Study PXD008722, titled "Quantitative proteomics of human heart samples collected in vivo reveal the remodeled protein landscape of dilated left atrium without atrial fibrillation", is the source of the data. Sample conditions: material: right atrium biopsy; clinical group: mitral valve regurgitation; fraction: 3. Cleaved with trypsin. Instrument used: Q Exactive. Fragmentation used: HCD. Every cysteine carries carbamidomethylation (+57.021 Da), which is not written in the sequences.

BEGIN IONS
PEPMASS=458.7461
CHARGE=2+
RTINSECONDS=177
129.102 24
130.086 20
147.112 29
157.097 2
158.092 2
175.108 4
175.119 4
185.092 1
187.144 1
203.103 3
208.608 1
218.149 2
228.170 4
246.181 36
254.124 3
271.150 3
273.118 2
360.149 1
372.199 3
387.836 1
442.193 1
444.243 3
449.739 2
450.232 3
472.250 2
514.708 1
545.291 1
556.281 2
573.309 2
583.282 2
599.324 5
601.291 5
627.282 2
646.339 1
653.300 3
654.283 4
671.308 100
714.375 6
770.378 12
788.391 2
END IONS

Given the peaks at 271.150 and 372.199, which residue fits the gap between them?
Gap of 101.049 observed, consistent with residue mass 101.048 for threonine (T).

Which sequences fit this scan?
NRTPSDVK
Estimated confidence: 0.99

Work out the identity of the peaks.
m/z 129.102: y1-H2O
m/z 130.086: y1-NH3
m/z 147.112: y1
m/z 157.097: int. PS-CO
m/z 185.092: int. PS
m/z 228.170: y2-H2O
m/z 246.181: y2
m/z 254.124: b2-NH3
m/z 271.150: b2
m/z 372.199: b3
m/z 449.739: p-H2O 2+
m/z 450.232: p-NH3 2+
m/z 545.291: y5
m/z 556.281: b5
m/z 646.339: y6
m/z 653.300: b6-H2O
m/z 654.283: b6-NH3
m/z 671.308: b6
m/z 770.378: b7

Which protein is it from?
Acidic leucine-rich nuclear phosphoprotein 32 family member A (ANP32A, P39687), residues 13 to 20; it is shared, with other genes numbering 1.

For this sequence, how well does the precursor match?
The expected m/z is 458.7460, making the error +0.3 ppm.